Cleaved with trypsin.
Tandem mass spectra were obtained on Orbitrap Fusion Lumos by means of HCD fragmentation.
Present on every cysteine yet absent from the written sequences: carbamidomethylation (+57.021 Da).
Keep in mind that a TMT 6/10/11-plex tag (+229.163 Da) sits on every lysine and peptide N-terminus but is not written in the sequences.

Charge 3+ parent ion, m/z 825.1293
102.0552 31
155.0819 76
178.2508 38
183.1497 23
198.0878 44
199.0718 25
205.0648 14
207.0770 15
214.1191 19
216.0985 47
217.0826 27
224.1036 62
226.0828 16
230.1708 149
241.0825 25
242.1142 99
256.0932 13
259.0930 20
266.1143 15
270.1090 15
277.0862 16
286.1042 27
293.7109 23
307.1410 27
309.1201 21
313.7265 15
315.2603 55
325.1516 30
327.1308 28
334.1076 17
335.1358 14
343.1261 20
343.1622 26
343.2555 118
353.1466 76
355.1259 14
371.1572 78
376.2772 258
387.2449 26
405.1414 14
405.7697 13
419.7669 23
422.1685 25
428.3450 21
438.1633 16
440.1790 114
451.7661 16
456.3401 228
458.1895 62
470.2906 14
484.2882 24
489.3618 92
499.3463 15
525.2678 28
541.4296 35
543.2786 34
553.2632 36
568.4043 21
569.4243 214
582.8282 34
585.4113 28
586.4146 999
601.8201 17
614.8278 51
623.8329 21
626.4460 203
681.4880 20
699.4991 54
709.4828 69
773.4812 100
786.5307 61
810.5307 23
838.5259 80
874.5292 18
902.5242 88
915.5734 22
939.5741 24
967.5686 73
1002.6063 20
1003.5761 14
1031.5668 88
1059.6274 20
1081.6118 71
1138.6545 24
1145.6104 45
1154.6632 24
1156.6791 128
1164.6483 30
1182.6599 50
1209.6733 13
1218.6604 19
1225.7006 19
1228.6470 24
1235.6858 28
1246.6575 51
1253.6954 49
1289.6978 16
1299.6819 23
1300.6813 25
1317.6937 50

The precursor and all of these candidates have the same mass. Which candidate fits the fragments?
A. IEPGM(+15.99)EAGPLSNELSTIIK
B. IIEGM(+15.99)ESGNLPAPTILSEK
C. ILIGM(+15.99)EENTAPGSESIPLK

ILIGM(+15.99)EENTAPGSESIPLK (C). A count of matched b and y ions gives 3 for A, 3 for B and 20 for C.

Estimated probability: 0.99
Fragment matches:
Imm-E: 102.0552
int. PG: 155.0819
int. NT-H2O: 198.0878
int. SE-H2O: 199.0718
int. GM(+15.99): 205.0648
int. NT: 216.0985
int. SE: 217.0826
int. PGS-H2O: 224.1036
cleaved tag: 230.1708
int. EE-H2O: 241.0825
int. PGS: 242.1142
int. EE: 259.0930
int. M(+15.99)E: 277.0862
y_3²⁺: 293.7109
a_1: 315.2603
int. GM(+15.99)E: 334.1076
b_1: 343.2555
int. PGSE: 371.1572
y_1: 376.2772
a_2: 428.3450
b_2: 456.3401
int. PGSES: 458.1895
y_2: 489.3618
a_3: 541.4296
y_3-H2O: 568.4043
b_3: 569.4243
y_3: 586.4146
b_4: 626.4460
y_4-H2O: 681.4880
y_4: 699.4991
b_5-CH4SO: 709.4828
b_5: 773.4812
y_5: 786.5307
b_6-CH4SO: 838.5259
a_6: 874.5292
b_6: 902.5242
y_6: 915.5734
b_7-CH4SO: 967.5686
y_7: 1002.6063
a_7: 1003.5761
b_7: 1031.5668
y_8: 1059.6274
b_8-CH4SO: 1081.6118
b_8: 1145.6104
y_9: 1156.6791
b_9-CH4SO: 1182.6599
a_9: 1218.6604
b_9-H2O: 1228.6470
b_9: 1246.6575
b_10-CH4SO: 1253.6954
a_10: 1289.6978
b_10-H2O: 1299.6819
b_10-H2O 13C: 1300.6813
b_10: 1317.6937